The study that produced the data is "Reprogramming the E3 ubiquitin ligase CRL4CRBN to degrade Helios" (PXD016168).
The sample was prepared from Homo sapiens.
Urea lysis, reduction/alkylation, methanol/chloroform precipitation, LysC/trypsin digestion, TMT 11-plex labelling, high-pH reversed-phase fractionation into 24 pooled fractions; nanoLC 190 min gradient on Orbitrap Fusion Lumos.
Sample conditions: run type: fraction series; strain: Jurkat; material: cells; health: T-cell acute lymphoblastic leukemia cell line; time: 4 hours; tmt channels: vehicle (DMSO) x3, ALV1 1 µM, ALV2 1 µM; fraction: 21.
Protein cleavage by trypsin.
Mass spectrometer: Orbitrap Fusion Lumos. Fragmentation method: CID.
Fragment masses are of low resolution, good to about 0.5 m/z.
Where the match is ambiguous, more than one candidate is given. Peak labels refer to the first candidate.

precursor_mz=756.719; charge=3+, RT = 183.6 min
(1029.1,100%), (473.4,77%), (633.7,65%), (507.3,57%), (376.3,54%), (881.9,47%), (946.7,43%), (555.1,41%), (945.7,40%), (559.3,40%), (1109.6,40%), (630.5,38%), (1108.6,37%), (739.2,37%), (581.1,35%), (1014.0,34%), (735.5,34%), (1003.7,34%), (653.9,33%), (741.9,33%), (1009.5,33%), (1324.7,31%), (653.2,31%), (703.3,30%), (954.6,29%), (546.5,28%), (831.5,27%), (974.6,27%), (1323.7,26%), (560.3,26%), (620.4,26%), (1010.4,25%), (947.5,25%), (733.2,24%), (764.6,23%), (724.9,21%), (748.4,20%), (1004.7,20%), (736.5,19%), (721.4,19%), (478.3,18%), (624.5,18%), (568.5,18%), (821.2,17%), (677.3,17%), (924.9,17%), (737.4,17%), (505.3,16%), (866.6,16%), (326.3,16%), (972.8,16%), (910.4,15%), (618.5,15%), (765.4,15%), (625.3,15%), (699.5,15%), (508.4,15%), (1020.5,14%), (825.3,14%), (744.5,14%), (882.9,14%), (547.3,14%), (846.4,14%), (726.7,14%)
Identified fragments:
- 376.3: y1
- 507.3: y2
- 620.4: y3
- 735.5: y4
- 945.7: y6
- 473.4: y6++
- 581.1: y8++
- 630.5: y9++
- 744.5: y11++
- 1014.0: y15++
- 910.4: b7
- 1009.5: b8
- 505.3: b8++
- 1108.6: b9
- 555.1: b9++
- 1323.7: b11
- 881.9: b15++
- 508.4: y2 isotope
- 736.5: y4 isotope
- 1010.4: b8 isotope
Suggested sequence: NQPDYYEVVSQPIDLMK[TMT6plex]
Assignment confidence: confident
Modifications: a TMT 6/10/11-plex tag on K17
Intensity explained: 38%
Protein: Protein polybromo-1 (PBRM1, Q86U86)
Residues: 80-96
Protein's organism: Homo sapiens
Neutral mass: 2267.135 Da
Order not shown by the fragments: N1-Q2, P3-Y6, S10-Q11, P12-I13